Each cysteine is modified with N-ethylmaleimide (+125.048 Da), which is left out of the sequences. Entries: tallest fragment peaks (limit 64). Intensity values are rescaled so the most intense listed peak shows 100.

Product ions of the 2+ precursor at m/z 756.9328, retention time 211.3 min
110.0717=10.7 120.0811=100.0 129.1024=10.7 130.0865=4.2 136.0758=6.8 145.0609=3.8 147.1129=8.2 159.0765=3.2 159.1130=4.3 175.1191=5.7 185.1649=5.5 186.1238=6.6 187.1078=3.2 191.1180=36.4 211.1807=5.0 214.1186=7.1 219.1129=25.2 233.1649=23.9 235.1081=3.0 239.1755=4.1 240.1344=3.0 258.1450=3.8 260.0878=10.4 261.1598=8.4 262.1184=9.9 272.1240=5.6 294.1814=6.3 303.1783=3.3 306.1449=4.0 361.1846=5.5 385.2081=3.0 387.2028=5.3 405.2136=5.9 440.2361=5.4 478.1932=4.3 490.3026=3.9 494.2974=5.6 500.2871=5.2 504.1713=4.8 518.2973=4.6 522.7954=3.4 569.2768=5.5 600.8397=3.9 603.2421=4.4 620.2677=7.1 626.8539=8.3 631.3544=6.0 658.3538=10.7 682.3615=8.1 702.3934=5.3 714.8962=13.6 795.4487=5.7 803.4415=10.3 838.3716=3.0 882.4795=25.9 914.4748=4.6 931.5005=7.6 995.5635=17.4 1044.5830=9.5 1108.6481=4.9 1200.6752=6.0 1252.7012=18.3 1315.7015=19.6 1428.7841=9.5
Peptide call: FIGSLISLLEHGAR
Assignment confidence: 0.99
Next best: none
Mods: none; Precursor mass error: +3.3 ppm; Share of listed intensity explained: 47%; Backbone bonds with an ion: 10 of 13; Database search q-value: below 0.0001; From protein: Ubiquitin carboxyl-terminal hydrolase puf (puf, Q9VC56); Protein positions: 2701-2714; Taxon: Drosophila melanogaster; Measured neutral mass: 1511.851 Da; Residues whose order the peaks leave open: F1-I2, G3-S4, G12-A13
Annotation: 110.0717 immonium H, 120.0811 immonium F, 145.0609 internal-GS, 175.1191 y(1), 233.1649 a(2), 240.1344 internal-IGS-H2O, 258.1450 internal-IGS, 261.1598 b(2), 303.1783 y(3), 387.2028 b(4)-H2O, 405.2136 b(4), 440.2361 y(4), 490.3026 a(5), 500.2871 b(5)-H2O, 518.2973 b(5), 569.2768 y(5), 626.8539 y(12) 2+, 682.3615 y(6), 795.4487 y(7), 882.4795 y(8), 995.5635 y(9), 1108.6481 y(10), 1252.7012 y(12)

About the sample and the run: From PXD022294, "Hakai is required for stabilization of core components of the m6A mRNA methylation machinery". organism=Drosophila melanogaster. Recorded for this sample: strain: S2R+; material: cells; genotype: control knockdown (lacZ dsRNA). Proteins were cut into peptides with trypsin. Instrument: Q Exactive Plus, HCD.